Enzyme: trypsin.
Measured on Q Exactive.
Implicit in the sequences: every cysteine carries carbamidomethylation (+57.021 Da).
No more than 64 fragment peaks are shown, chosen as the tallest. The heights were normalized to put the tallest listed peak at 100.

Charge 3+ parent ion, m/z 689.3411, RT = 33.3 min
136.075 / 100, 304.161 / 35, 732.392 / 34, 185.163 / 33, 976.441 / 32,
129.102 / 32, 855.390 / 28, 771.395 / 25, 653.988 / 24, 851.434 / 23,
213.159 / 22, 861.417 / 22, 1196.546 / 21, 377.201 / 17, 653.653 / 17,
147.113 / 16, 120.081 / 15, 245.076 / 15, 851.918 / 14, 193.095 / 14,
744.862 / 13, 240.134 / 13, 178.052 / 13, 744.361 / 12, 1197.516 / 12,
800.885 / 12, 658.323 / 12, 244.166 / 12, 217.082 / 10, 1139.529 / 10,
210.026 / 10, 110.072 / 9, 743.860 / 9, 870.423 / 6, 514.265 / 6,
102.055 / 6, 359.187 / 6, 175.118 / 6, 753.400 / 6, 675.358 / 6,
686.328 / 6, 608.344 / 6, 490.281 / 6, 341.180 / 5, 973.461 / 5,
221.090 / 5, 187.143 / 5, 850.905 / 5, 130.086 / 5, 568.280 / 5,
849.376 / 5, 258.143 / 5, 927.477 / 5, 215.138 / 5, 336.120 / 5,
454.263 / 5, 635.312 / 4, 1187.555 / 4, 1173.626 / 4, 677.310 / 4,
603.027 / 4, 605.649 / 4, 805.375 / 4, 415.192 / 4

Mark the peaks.
102.055 [immonium E], 129.102 [y1-H2O], 130.086 [y1-NH3], 136.075 [immonium Y], 147.113 [y1], 185.163 [a2], 187.143 [int. LT-CO], 193.095 [int. GY-CO], 213.159 [b2], 215.138 [int. LT], 217.082 [int. DE-CO], 221.090 [int. GY], 245.076 [int. DE], 258.143 [y2-H2O], 341.180 [int. VGSP], 359.187 [y3-H2O], 377.201 [y3], 415.192 [int. PPGY], 454.263 [b5], 490.281 [y4], 514.265 [int. PPGYV], 608.344 [b7], 675.358 [y6], 732.392 [y7], 753.400 [b8-H2O], 771.395 [b8], 855.390 [y16 2+], 861.417 [y8], 927.477 [b10], 976.441 [y9], 1139.529 [y10], 1187.555 [b12-H2O], 1196.546 [y11]

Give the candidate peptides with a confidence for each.
LVGSPPGYVGYDEGGQLTEK 99%